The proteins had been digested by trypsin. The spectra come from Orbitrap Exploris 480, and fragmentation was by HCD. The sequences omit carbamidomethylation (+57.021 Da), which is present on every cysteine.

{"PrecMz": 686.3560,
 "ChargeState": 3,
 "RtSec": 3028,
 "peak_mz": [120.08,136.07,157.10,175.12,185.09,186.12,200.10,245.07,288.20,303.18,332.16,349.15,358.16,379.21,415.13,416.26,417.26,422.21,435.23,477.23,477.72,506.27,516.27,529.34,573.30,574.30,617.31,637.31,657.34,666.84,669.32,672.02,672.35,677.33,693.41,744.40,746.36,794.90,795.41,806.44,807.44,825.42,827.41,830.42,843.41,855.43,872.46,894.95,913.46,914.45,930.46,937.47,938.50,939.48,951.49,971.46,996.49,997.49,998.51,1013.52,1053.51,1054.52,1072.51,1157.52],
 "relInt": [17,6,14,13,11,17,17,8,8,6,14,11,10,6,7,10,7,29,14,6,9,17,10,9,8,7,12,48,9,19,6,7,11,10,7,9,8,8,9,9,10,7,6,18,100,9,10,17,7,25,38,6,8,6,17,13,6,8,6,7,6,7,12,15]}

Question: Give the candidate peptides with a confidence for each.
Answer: SPFLQK(carb)QLTQPETHFGR
Certainty: strong, 90%

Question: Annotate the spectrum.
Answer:
| m/z | ion |
|---|---|
| 120.08 | immonium F |
| 157.10 | a2 |
| 175.12 | y1 |
| 185.09 | b2 |
| 332.16 | b3 |
| 379.21 | y3 |
| 422.21 | y7^2+ |
| 477.23 | y8-H2O^2+ |
| 477.72 | y8-NH3^2+ |
| 516.27 | y4 |
| 573.30 | b5 |
| 617.31 | y5 |
| 657.34 | y11^2+ |
| 744.40 | b6 |
| 746.36 | y6 |
| 843.41 | y7 |
| 855.43 | b7-NH3 |
| 872.46 | b7 |
| 913.46 | b15^2+ |
| 971.46 | y8 |
| 1072.51 | y9 |

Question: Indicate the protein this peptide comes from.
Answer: Drebrin-like protein (DBNL, Q9UJU6), residues 283 to 299.